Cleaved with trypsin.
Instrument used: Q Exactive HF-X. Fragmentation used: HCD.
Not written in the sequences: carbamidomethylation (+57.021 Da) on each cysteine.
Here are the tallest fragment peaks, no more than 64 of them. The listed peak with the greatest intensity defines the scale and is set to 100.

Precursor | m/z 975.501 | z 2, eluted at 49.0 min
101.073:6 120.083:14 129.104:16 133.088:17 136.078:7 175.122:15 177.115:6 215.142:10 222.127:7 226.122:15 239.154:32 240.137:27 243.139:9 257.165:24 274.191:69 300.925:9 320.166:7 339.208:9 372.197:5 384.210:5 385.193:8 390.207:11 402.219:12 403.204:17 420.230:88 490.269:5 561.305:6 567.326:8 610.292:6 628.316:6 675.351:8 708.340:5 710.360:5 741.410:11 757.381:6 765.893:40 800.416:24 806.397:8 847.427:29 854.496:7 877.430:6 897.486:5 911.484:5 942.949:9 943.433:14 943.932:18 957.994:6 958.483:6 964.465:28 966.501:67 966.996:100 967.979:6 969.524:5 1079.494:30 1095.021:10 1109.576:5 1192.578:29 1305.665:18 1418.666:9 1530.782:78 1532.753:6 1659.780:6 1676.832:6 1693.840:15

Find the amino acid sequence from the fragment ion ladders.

The precursor ion (m/z 975.501, charge 2+) has a neutral mass of 1948.987 Da.

y fragments, read from the C-terminus, starting with one water and one proton (19.018):
y1 175.122: +156.104 = R
y2 274.191: +99.069 = V
y4 490.269: +216.078 = a gap consistent with D + T, or E + S
y5 561.305: +71.036 = A
y6 675.351: +114.046 = N
y7 806.397: +131.046 = M
y8 877.430: +71.033 = A
y9 964.465: +87.035 = S
y10 1079.494: +115.029 = D
y11 1192.578: +113.084 = L/I
y12 1305.665: +113.087 = L/I
y14 1530.782: +225.117 = a gap consistent with P + Q
y15 1693.840: +163.058 = Y
Spacing between the final y ion and MH+: 256.15 = a gap consistent with K + Q

From a start of one proton (1.007), the b ions read from the N-terminal end:
b2 257.165: +256.158 = a gap consistent with K + Q
b3 420.230: +163.065 = Y

The steps fix <256.158>Y<225.117>LLDSAMNA<216.078>VR, where a mass stands for residues that they leave open. Leu and Ile weigh the same, so both are written L.

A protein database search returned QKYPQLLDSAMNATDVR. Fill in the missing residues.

256.158: QK, 256.154 by calculation
225.117: PQ, 225.111 by calculation
216.078: TD, 216.075 by calculation
Peptide mass: 1948.968 Da (calculated).

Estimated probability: 99%
Ion assignments:
m/z 101.073: a1
m/z 136.078: immonium Y
m/z 175.122: y1
m/z 226.122: int. PQ
m/z 239.154: b2-H2O
m/z 240.137: b2-NH3
m/z 257.165: b2
m/z 274.191: y2
m/z 339.208: int. PQL
m/z 372.197: y3-NH3
m/z 402.219: b3-H2O
m/z 403.204: b3-NH3
m/z 420.230: b3
m/z 490.269: y4
m/z 561.305: y5
m/z 567.326: int. PQLLD
m/z 628.316: b5-NH3
m/z 675.351: y6
m/z 741.410: b6-NH3
m/z 757.381: y14-NH3^2
m/z 765.893: y14^2
m/z 806.397: y7
m/z 847.427: y15^2
m/z 854.496: b7-NH3
m/z 877.430: y8
m/z 964.465: y9
m/z 966.501: p-H2O^2
m/z 966.996: p-NH3^2
m/z 969.524: b8-NH3
m/z 1079.494: y10
m/z 1192.578: y11
m/z 1305.665: y12
m/z 1530.782: y14
m/z 1659.780: b15-NH3
m/z 1676.832: b15
m/z 1693.840: y15